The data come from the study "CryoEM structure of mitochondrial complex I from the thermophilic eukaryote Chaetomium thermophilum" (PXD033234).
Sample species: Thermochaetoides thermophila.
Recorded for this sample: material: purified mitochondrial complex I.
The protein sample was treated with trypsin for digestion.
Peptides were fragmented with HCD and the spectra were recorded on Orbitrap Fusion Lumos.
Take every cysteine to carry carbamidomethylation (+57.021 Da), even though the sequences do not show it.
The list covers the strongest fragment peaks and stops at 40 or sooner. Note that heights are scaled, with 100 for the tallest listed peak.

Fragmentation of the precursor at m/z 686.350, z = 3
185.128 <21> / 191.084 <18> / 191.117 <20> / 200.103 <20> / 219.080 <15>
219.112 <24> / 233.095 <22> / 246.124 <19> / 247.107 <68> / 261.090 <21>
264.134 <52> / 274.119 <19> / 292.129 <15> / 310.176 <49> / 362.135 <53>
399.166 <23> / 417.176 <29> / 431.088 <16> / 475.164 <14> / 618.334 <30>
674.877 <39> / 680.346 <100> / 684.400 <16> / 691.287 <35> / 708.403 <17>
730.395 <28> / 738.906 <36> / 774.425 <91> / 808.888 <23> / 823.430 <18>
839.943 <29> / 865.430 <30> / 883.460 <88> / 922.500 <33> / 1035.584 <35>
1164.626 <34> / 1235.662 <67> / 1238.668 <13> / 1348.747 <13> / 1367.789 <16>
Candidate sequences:
* QYSMAQIAELVDREIYK (0.99)
PTMs: none; Formula: C91H145N23O29S; Share of listed intensity explained: 77%; Cleavages seen: 12 of 16; Taxon: Chaetomium thermophilum; Measured neutral mass: 2056.028 Da
Explained peaks: 310.176 y2, 708.403 y5, 823.430 y6, 922.500 y7, 1035.584 y8, 1164.626 y9, 1235.662 y10, 618.334 y10^2+, 1348.747 y11, 674.877 y11^2+, 738.906 y12^2+, 774.425 y13^2+, 839.943 y14^2+, 883.460 y15^2+, 292.129 b2, 730.395 y12-NH3^2+, 274.119 b2-H2O, 362.135 b3-NH3, 691.287 b6-H2O, 808.888 b14-H2O^2+, 865.430 b15-H2O^2+, 264.134 a2, 680.346 parent-H2O^3+, 185.128 internal IA, 191.084 internal SM-CO, 200.103 internal AQ, 219.080 internal SM